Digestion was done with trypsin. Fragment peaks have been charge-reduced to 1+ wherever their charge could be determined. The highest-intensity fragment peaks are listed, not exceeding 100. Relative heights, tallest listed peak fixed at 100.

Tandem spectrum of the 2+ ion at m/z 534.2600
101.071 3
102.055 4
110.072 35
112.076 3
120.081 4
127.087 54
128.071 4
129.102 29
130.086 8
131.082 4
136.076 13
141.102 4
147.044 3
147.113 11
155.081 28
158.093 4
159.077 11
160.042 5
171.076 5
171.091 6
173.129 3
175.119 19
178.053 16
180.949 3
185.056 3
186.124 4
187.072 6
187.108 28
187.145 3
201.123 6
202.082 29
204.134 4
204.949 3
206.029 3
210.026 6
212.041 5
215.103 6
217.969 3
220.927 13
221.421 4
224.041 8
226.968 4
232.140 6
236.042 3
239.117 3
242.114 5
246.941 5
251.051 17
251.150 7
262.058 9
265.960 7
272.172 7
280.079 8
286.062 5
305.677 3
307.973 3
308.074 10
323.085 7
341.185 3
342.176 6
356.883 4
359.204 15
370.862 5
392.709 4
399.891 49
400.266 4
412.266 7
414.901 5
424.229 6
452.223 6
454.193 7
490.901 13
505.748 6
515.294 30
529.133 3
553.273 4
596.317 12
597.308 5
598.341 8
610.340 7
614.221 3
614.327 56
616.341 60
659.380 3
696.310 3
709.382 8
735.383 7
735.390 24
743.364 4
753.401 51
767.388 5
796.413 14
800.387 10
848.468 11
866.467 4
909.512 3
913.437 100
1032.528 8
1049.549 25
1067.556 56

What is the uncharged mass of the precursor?
It is 1066.505 Da, since (m/z − 1.00728) × 2 gives that value.

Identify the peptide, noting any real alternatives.
1. GPP(+15.99)GEPGVEGR: 90%

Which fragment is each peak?
y9 = 913.437, y6 = 614.327, a2 = 127.087, b2 = 155.081, y1 = 175.119, y6-H2O = 596.317, y8 = 800.387, b5 = 454.193, y10++ = 505.748, y2 = 232.140, y7 = 743.364, imm E = 102.055, y1-NH3 = 158.093

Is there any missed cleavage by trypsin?
The peptide contains none.